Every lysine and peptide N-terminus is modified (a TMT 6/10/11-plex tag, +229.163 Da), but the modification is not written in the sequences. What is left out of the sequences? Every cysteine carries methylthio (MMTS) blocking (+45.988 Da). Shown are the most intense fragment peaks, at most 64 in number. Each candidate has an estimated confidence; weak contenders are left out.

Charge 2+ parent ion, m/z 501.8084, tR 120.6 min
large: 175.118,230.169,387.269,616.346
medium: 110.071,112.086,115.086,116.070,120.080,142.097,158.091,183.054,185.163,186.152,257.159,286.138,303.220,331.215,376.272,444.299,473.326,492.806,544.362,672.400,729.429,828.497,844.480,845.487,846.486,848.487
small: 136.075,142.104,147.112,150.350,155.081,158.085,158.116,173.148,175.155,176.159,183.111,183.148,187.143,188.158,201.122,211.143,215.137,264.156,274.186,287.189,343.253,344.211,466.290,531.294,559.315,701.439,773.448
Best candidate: TLGDLVR [95%]
Molecular formula: C41[13C]4H80N11[15N]O13
Calculated monoisotopic mass: 1001.6072 Da
Precursor error: -5.0 ppm
Matched intensity: 68%
Stretches of unproven order: G3-D4
Labelled peaks:
- whole tag, 230.169
- b4, 616.346
- y1, 175.118
- y3, 387.269
- b5, 729.429
- y1-NH3, 158.091
- internal LGD, 286.138
- b1, 331.215
- a3, 473.326
- y2-NH3, 257.159
- a1, 303.220
- b2, 444.299
- prec-H2O^2+, 492.806
- y6, 672.400
- imm(R-NH3), 112.086
- b6, 828.497
- y5, 559.315
- a5, 701.439
- y2, 274.186

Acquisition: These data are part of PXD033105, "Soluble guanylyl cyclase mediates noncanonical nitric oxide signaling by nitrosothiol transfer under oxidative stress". Species in the dataset: Mus musculus and Rattus norvegicus. Protease: trypsin. The mass spectrometer was Q Exactive HF.